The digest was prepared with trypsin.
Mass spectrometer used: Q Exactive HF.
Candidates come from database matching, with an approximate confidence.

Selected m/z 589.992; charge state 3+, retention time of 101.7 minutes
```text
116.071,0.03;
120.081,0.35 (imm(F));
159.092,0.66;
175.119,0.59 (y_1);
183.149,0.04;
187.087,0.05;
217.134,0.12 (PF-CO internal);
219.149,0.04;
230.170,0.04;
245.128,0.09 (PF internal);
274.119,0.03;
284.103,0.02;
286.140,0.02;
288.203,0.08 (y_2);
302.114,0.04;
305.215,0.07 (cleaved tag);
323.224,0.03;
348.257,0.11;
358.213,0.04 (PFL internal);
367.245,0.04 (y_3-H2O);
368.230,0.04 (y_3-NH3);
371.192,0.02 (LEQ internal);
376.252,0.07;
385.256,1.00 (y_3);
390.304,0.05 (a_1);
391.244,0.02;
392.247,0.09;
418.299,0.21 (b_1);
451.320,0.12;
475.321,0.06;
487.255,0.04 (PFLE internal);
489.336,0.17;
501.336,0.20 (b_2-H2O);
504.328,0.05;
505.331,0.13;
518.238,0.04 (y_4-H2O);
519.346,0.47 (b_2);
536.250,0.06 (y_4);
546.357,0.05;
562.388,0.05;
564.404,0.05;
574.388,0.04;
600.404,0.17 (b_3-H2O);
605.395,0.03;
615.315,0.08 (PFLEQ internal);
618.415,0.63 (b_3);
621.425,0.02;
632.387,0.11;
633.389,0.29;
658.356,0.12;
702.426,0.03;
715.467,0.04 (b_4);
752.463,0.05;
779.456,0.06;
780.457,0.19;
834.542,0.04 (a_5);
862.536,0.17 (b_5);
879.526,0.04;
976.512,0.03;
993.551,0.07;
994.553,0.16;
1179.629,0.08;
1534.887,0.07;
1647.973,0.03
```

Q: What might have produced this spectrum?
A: (tmtpro)-ITVPFLEQC(triox)PIR
How sure: 90%

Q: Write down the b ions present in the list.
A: b1, b2, b3, b4 and b5.

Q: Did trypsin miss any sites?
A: None were missed.

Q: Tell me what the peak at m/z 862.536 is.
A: Assignment for m/z 862.536: b_5, i.e. the first 5 residues (ITVPF), charge 1+.